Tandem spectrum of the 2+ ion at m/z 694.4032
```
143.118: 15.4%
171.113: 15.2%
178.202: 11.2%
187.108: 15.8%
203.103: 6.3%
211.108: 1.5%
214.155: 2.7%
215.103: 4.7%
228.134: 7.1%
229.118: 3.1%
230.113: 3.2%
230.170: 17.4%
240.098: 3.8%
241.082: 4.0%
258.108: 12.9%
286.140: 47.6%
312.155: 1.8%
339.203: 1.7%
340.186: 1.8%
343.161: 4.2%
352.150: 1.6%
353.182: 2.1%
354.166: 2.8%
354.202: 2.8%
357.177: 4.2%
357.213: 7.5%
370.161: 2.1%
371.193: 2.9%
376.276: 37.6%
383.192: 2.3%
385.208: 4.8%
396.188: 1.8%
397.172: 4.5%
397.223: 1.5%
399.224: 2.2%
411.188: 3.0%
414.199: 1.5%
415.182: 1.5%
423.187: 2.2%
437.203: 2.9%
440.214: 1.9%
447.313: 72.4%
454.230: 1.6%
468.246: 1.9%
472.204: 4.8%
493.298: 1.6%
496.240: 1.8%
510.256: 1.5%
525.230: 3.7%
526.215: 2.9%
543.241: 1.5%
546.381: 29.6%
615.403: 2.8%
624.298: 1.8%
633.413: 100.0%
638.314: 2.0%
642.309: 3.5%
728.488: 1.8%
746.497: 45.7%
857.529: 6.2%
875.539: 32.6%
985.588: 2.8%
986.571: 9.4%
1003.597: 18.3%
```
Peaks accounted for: 376.276 [y1] | 447.313 [y2] | 546.381 [y3] | 633.413 [y4] | 746.497 [y5] | 875.539 [y6] | 1003.597 [y7] | 171.113 [b2] | 286.140 [b3] | 385.208 [b4] | 642.309 [b6] | 615.403 [y4-H2O] | 728.488 [y5-H2O] | 857.529 [y6-H2O] | 985.588 [y7-H2O] | 986.571 [y7-NH3] | 493.298 [y7-H2O^2] | 496.240 [b5-NH3] | 624.298 [b6-H2O] | 143.118 [a2] | 357.213 [a4] | 187.108 [int. SV] | 215.103 [int. DV] | 228.134 [int. VQ] | 229.118 [int. LD] | 230.113 [int. QE-CO] | 240.098 [int. QE-H2O] | 258.108 [int. QE] | 343.161 [int. DVQ] | 353.182 [int. QEI-H2O] | 357.177 [int. VQE] | 371.193 [int. QEI] | 472.204 [int. DVQE] | 230.170 [cleaved tag]
Proposed peptide: GLDVQEISVAK(tmt) 0.99
Calculated mass: 1386.7921 Da
Precursor error: -0.2 ppm
Explained intensity: 87%
Precursor neutral mass: 1386.792 Da
Order not fixed by the main ion series: G1-L2

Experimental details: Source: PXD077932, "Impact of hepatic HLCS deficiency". Biological source: Mus musculus. Conditions of this sample: run type: fraction series; material: liver; genotype: Hlcs floxed; time: 24 h fasted; tmt mix: eGFP-injected control and iCre-injected Hlcs liver knockout; fraction: 19. The protease used was trypsin. How were the spectra acquired? On Orbitrap Fusion Lumos, using HCD.